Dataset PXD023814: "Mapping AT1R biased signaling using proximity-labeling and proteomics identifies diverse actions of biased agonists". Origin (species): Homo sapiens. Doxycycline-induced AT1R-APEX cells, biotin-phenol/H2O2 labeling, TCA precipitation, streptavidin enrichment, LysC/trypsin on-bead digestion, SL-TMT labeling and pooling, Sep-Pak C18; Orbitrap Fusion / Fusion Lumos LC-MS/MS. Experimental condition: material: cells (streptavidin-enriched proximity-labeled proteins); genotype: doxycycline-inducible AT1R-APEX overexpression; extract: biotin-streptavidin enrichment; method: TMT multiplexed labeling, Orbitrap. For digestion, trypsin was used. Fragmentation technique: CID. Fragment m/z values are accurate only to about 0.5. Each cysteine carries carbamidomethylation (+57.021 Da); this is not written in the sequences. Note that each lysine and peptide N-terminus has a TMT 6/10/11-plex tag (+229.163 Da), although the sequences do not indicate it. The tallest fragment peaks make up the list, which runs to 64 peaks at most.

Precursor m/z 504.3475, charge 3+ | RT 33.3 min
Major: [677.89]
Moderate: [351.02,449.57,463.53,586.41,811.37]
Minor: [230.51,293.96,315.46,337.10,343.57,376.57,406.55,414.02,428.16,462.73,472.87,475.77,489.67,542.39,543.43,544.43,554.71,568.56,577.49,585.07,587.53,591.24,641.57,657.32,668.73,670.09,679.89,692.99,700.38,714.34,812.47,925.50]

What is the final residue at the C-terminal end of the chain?
Lysine, K.

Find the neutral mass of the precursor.
1510.021 Da. Working: subtract the proton mass 1.00728 from the m/z, then multiply by 3.

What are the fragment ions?
586.41 (y3+ +PLK); 293.96 (y3++); 657.32 (y4+ +A); 811.37 (y6+ +PG); 585.07 (y7++ +K); 700.38 (b2+ +LK); 351.02 (b2++); 428.16 (b4++ +PG); 925.50 (b5+ +A); 463.53 (b5++); 568.56 (b7++ +PL); 587.53 (y3+ iso1); 812.47 (y6+ iso1)

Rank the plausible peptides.
LKPGAPLK
Match confidence: fairly confident
Could also be: none

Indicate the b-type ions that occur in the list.
b2, b4, b5 and b7.

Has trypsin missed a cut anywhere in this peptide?
Missed sites: 0.

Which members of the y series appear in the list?
y3, y4, y6 and y7.

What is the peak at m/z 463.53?
At m/z 463.53 the ion is b5++, which denotes the first 5 residues (LKPGA), charge 2+.